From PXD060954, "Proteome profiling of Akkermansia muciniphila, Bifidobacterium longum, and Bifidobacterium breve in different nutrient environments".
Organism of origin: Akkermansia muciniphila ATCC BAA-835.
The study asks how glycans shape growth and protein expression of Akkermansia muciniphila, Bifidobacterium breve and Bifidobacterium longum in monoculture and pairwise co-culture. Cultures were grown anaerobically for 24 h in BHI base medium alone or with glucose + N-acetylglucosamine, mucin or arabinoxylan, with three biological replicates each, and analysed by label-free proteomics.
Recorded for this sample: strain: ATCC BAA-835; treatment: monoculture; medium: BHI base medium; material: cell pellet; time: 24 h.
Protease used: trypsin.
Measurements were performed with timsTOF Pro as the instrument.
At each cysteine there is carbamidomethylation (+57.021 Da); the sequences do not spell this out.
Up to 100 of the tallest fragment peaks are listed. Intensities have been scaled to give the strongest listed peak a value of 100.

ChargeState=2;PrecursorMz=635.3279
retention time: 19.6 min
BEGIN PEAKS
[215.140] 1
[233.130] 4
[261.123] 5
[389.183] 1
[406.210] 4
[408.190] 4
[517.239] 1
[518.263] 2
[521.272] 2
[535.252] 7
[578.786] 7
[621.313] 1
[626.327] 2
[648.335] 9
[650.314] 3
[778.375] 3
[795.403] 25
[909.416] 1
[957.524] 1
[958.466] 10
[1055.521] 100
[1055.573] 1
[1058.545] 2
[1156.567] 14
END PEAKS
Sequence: ITPYFIEQMK
Reliability: 0.99
Mods: none
Elemental formula: C60H92N12O16S
Share of listed intensity explained: 95%
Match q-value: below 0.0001
Observed mass: 1268.641 Da
Order not shown by the fragments: Q8-K10
Identified fragments: 406.210: y_3 | 535.252: y_4 | 648.335: y_5 | 795.403: y_6 | 958.466: y_7 | 1055.521: y_8 | 1156.567: y_9 | 578.786: y_9 2+ | 215.140: b_2 | 261.123: y_2-NH3 | 389.183: y_3-NH3 | 517.239: y_4-H2O | 778.375: y_6-NH3 | 626.327: parent-H2O 2+ | 408.190: int. PYF | 518.263: int. FIEQ | 521.272: int. PYFI | 650.314: int. PYFIE